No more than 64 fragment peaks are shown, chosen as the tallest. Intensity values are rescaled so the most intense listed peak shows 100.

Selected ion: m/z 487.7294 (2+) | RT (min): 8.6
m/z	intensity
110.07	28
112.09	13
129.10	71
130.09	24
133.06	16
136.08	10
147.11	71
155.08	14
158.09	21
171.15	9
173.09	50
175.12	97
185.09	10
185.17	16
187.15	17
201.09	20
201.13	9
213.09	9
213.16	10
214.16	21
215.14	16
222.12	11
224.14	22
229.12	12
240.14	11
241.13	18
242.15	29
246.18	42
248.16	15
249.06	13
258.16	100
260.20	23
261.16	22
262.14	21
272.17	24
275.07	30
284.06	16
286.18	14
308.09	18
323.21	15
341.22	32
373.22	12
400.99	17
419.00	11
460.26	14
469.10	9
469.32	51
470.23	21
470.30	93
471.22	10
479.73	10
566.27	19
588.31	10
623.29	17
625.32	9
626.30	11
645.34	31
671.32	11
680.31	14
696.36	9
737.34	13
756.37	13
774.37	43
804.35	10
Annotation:
* 175.12 = y1
* 272.17 = y2
* 373.22 = y3
* 460.26 = y4
* 588.31 = y5
* 645.34 = y6
* 774.37 = y7
* 201.09 = b2
* 158.09 = y1-NH3
* 222.12 = y4-NH3++
* 756.37 = y7-H2O
* 173.09 = a2
* 112.09 = immonium R-NH3
Proposed peptide: AEEGQSTPR [firm, 99%]
Chemical formula: C38H63N13O17 | Precursor error: -2.3 ppm | Share of listed intensity explained: 24% | Protein's organism: Homo sapiens | Measured neutral mass: 973.444 Da

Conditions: The analysed material came from Homo sapiens. The protein sample was treated with trypsin for digestion. Fragmentation was carried out by HCD, with Q Exactive HF as the instrument.